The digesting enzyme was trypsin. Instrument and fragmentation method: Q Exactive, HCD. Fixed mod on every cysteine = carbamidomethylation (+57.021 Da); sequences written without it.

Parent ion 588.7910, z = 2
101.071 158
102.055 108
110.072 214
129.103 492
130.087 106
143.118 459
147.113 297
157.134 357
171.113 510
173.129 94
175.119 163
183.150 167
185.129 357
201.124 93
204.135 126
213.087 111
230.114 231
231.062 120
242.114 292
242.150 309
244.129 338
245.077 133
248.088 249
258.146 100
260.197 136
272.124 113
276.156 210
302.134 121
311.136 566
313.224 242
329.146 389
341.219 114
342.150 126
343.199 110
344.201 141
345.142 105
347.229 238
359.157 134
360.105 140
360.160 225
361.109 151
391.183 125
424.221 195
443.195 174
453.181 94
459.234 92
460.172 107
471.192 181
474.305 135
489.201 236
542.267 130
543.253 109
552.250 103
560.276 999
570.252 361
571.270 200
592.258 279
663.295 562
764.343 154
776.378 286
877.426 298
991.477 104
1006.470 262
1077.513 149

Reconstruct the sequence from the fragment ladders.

Precursor at m/z 588.7910 and 2+, hence neutral mass 1175.567 Da.

y series, C-terminal residue first, counted from water plus a proton (19.018):
y1 147.113: +128.095 = K
y2 276.156: +129.043 = E
y3 391.183: +115.027 = D
y5 592.258: +201.075 = a gap, perhaps N + S
y6 663.295: +71.037 = A
y7 776.378: +113.083 = L/I
y8 877.426: +101.048 = T
y9 1006.470: +129.044 = E
y10 1077.513: +71.043 = A
Step from the last y ion to MH+: 99.06 = V

Result: VAETLA<gap 201.075>DEK, incomplete where a mass is shown. Any L could be I.

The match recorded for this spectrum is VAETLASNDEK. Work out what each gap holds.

- SN: calculated 201.075, observed 201.075
The whole peptide comes to 1175.567 Da, against 1175.567 measured.

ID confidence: very strong, 99%
Annotation:
* 102.055 = imm. E
* 129.103 = y1-18
* 130.087 = y1-17
* 143.118 = a2
* 147.113 = y1
* 171.113 = b2
* 258.146 = y2-18
* 276.156 = y2
* 302.134 = int. AET
* 391.183 = y3
* 592.258 = y5
* 663.295 = y6
* 776.378 = y7
* 877.426 = y8
* 1006.470 = y9
* 1077.513 = y10